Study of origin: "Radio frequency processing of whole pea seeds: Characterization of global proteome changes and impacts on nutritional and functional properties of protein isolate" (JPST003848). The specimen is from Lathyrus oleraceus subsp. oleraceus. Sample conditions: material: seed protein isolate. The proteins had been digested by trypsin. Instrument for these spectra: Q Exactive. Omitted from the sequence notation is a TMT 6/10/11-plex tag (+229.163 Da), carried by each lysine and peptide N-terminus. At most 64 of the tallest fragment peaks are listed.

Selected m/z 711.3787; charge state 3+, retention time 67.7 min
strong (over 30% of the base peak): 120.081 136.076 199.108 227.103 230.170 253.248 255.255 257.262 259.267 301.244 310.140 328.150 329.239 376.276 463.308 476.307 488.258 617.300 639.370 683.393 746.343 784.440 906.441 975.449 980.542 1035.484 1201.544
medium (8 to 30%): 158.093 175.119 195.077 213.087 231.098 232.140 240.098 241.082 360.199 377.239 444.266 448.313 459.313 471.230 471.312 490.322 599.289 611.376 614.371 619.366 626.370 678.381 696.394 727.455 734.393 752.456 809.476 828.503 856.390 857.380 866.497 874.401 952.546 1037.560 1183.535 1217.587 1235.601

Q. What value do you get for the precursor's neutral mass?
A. 2131.114 Da, which is the difference m/z − 1.00728 multiplied by 3.

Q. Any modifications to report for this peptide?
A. No, none.

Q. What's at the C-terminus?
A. Lysine, K.

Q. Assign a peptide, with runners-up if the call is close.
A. FLEDGDEVTLTGYSK
How sure: almost certain, 99%

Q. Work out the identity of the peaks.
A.
mz,ion
230.170,whole tag
120.081,imm. F
1035.484,b7
906.441,b6
136.076,imm. Y
463.308,y2
683.393,y4
376.276,y1
784.440,y5
734.393,b4
1217.587,b9-H2O
626.370,y3
490.322,b2
619.366,b3
1235.601,b9
377.239,b1